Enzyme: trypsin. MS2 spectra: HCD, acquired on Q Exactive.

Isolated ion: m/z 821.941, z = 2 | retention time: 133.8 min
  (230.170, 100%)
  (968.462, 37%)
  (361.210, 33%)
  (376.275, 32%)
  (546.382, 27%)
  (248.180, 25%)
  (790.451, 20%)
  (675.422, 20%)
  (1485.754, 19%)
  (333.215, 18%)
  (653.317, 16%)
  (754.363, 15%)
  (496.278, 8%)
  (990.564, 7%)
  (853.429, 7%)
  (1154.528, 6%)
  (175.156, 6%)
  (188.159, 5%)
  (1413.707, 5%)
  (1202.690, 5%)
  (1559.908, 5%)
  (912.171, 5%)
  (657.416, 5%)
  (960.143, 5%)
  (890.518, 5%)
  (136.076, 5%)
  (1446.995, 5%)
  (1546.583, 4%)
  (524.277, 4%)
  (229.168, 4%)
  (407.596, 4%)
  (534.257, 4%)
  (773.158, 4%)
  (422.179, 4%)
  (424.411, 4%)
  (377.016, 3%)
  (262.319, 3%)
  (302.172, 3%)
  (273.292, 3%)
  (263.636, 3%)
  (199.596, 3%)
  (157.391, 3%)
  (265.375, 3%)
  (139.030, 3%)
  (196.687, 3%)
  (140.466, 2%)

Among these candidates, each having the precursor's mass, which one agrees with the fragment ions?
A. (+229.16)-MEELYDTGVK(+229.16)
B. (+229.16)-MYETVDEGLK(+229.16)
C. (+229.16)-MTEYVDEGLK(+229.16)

Answer: B ((+229.16)-MYETVDEGLK(+229.16)).

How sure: very strong
Peaks accounted for:
m/z 376.275: y1 +K(+229.16)
m/z 546.382: y3 +GL
m/z 675.422: y4 +E
m/z 790.451: y5 +D
m/z 990.564: y7 +TV
m/z 361.210: b1 +(+229.16)-M
m/z 524.277: b2 +Y
m/z 653.317: b3 +E
m/z 754.363: b4 +T
m/z 853.429: b5 +V
m/z 968.462: b6 +D
m/z 1154.528: b8 +EG
m/z 657.416: y4-18
m/z 333.215: a1
m/z 496.278: a2
m/z 136.076: imm. Y
m/z 230.170: whole tag